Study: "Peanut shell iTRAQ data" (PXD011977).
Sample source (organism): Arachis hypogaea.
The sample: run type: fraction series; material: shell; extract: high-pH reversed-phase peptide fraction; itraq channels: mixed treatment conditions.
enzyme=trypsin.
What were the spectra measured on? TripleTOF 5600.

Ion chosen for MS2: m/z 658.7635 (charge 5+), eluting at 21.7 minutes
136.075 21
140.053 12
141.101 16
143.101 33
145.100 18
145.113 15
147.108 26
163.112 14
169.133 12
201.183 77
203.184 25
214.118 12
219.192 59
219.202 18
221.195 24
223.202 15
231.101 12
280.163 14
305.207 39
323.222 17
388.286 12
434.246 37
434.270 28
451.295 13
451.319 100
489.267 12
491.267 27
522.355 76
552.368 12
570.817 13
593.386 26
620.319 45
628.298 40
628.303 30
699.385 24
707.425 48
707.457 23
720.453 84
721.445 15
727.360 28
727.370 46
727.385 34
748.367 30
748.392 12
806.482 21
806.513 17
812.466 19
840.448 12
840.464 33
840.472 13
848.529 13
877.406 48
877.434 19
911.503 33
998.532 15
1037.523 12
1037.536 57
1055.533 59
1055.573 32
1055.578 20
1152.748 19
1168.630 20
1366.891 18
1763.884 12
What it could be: {"[iTRAQ8plex]-EGEQEFSTADPVTEVTIK[iTRAQ8plex]PATK[iTRAQ8plex]": "probable"}
PTMs: an iTRAQ 8-plex tag on the N-terminus, an iTRAQ 8-plex tag on K18 and an iTRAQ 8-plex tag on K22; Elemental formula: C124[13C]21H237N34[15N]3O48; Mass error: -1.4 ppm; Explained intensity: 21%; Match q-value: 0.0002; Neutral mass: 3288.781 Da
Assigned peaks: y1 at 451.319 | y2 at 552.368 | y4 at 720.453 | y5 at 1152.748 | y7 at 1366.891 | y10++ at 848.529 | b2 at 491.267 | b3 at 620.319 | b4 at 748.367 | b5 at 877.434